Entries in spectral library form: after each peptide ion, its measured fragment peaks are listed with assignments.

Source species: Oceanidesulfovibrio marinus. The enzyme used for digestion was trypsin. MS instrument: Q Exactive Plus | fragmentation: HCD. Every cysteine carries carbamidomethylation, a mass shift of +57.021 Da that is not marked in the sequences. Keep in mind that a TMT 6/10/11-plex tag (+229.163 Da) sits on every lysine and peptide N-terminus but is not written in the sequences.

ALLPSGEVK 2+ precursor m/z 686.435
(171.603,0.04)
(171.612,0.03)
(173.150,0.04)
(175.119,0.03)
(230.170,0.41) [tag ion]
(239.095,0.03)
(248.181,0.03)
(263.139,0.05)
(273.212,0.08) [a1]
(301.207,0.33) [b1]
(355.068,0.04)
(357.067,0.04)
(359.028,0.07)
(361.025,0.07)
(376.275,0.26) [y1]
(377.238,0.06)
(386.295,0.10) [a2]
(414.291,0.73) [b2]
(423.250,0.03) [y6 2+]
(429.089,0.03)
(431.085,0.04)
(475.343,0.15) [y2]
(499.381,0.11) [a3]
(527.375,0.95) [b3]
(541.779,0.06)
(555.280,0.04)
(654.876,0.04)
(661.405,0.06) [y4]
(677.429,0.08) [prec-H2O 2+]
(748.440,0.06) [y5]
(844.495,0.03)
(845.492,1.00) [y6]
(897.526,0.07) [b7]
(958.576,0.16) [y7]
(996.596,0.04) [b8]
(1071.659,0.09) [y8]
(1142.698,0.05)
(1213.733,0.12)
(1216.743,0.17)
(1217.743,0.18)
Match probability: 99%

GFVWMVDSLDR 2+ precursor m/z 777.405
(102.055,0.09)
(104.053,0.08) [imm. M]
(110.071,0.64)
(120.081,0.33) [imm. F]
(136.076,0.12)
(158.092,0.10) [y1-NH3]
(159.091,0.08) [imm. W]
(175.119,1.00) [y1]
(230.113,0.12)
(230.170,0.54) [tag ion]
(248.180,0.12)
(273.119,0.11) [y2-NH3]
(287.191,0.10) [b1]
(376.275,0.35)
(406.266,0.10) [a2]
(434.260,0.23) [b2]
(435.271,0.12)
(447.313,0.09)
(490.261,0.67) [y4]
(505.334,0.08) [a3]
(512.785,0.08)
(519.233,0.10)
(533.328,0.26) [b3]
(539.337,0.07)
(574.295,0.16)
(605.347,0.07)
(719.409,0.16) [b4]
(773.444,0.08)
(850.459,0.12)
(949.516,0.08) [b6]
(1009.518,0.09)
(1010.524,0.15)
(1021.477,0.10) [y8]
(1035.476,0.09)
(1036.474,0.10)
(1064.544,0.30) [b7]
(1379.681,0.11) [b10]
(1395.659,0.11)
(1396.664,0.15)
(1399.672,0.12)
Match probability: 99%

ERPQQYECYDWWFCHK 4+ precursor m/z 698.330
(110.071,0.11) [imm. H]
(120.081,0.26) [imm. F]
(132.081,0.03)
(133.043,0.09) [imm. C(cam)]
(136.075,0.09) [imm. Y]
(159.091,1.00) [imm. W]
(165.102,0.03)
(187.086,0.05)
(230.170,0.17) [tag ion]
(257.170,0.24) [y2 2+]
(287.087,0.09)
(328.671,0.04) [y3-NH3 2+]
(337.185,0.16) [y3 2+]
(376.275,0.31) [y1]
(386.154,0.06)
(410.719,0.16) [y4 2+]
(503.759,0.06) [y5 2+]
(513.333,0.37) [y2]
(531.301,0.06)
(534.762,0.03)
(580.798,0.07) [b7 2+]
(596.799,0.14) [y6 2+]
(660.812,0.09) [b8 2+]
(673.364,0.33) [y3]
(694.328,0.03)
(742.345,0.05) [b9 2+]
(772.876,0.04)
(799.356,0.04)
(799.858,0.98) [b10 2+]
(820.433,0.24) [y4]
(822.425,0.03)
(878.394,0.05)
(878.898,0.06)
(879.399,0.08)
(892.898,0.28) [b11 2+]
(921.410,0.03)
(971.940,0.04)
(985.938,0.08) [b12 2+]
(1006.515,0.04) [y5]
(1598.714,0.04) [b10]
Match probability: 99%